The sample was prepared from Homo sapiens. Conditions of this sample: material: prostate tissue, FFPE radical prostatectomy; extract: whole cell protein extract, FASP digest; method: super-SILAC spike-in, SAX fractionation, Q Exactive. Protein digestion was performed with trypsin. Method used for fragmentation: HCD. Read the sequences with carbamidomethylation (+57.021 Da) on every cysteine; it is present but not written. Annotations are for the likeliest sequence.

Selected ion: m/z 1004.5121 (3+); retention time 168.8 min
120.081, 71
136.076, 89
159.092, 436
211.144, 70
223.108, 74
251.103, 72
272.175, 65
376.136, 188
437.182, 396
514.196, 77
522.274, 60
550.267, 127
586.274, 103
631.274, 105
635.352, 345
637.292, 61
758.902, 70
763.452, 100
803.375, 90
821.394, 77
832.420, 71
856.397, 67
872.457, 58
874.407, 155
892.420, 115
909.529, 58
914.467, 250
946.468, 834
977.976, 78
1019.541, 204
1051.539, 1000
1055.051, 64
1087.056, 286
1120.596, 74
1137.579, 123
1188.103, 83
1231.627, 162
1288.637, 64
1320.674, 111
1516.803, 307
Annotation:
y5	635.352
y6	763.452
y9	1120.596
y11	1320.674
y13	1516.803
y13++	758.902
y14++	832.420
y16++	946.468
y18++	1051.539
y19++	1087.056
y20++	1137.579
y21++	1188.103
y22++	1231.627
b2	251.103
b3	437.182
b4	550.267
b5	637.292
y16-CH4SO++	914.467
y18-CH4SO++	1019.541
y19-CH4SO++	1055.051
b8-H2O	892.420
a2	223.108
a4	522.274
int(PL)	211.144
int(PMM(+15.99))	376.136
int(PLPMM(+15.99))	586.274
immonium Y	136.076
immonium W	159.092
Putative IDs:
- SYWLSTTAPLPMM(+15.99)PVAEDEIKPYISR: very likely
Formula: C137H211N31O41S2
Calculated mass: 3010.4820 Da
Explained intensity: 86%
Backbone bonds with an ion: 14 of 25
Neutral mass: 3010.514 Da
Stretches of unproven order: S1-Y2, P9-L10, P11-M12, P14-V15, A16-E17, D18-I20, P22-R26